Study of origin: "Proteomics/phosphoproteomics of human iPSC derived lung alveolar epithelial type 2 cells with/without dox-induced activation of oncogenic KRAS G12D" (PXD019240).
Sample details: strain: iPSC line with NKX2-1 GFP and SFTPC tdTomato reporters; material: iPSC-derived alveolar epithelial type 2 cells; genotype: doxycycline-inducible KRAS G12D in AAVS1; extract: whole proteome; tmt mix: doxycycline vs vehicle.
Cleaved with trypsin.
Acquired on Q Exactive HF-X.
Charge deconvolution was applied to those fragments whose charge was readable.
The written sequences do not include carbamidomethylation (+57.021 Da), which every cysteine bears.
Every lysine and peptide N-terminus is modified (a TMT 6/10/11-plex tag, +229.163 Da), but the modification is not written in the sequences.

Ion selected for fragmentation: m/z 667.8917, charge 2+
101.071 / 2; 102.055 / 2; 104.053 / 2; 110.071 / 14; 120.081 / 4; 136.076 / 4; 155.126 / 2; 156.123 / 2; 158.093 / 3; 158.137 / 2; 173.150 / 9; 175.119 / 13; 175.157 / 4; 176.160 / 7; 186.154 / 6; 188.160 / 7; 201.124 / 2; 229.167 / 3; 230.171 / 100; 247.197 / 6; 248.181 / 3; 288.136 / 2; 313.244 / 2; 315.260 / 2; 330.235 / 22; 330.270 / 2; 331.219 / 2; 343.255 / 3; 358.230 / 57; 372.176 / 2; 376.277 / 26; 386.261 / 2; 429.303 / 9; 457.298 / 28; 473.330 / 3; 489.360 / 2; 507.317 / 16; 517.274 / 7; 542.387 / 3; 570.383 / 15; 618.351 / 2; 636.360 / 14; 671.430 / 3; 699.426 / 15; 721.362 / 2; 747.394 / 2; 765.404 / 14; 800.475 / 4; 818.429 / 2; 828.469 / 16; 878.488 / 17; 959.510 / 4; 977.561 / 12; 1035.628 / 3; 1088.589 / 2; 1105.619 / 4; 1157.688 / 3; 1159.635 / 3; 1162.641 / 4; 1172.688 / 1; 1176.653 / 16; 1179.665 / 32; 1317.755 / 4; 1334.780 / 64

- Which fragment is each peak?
  m/z 230.171: intact tag
m/z 1334.780: precursor
m/z 358.230: b1
m/z 457.298: b2
m/z 376.277: y1
m/z 330.235: a1
m/z 878.488: y5
m/z 507.317: y2
m/z 828.469: b5
m/z 570.383: b3
m/z 699.426: b4
m/z 765.404: y4
m/z 636.360: y3
m/z 977.561: y6
m/z 429.303: a2
m/z 959.510: b6
m/z 800.475: a5
m/z 542.387: a3
m/z 671.430: a4
m/z 102.055: imm. E
m/z 618.351: y3-H2O
m/z 747.394: y4-H2O
m/z 104.053: imm. M
m/z 372.176: int. LEE
m/z 101.071: imm. Q

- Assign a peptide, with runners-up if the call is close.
  QVLEEMK
Chance of being right: 99%
Could also be: none

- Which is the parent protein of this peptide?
  DNA replication complex GINS protein PSF1 (GINS1, Q14691), residues 31 to 37.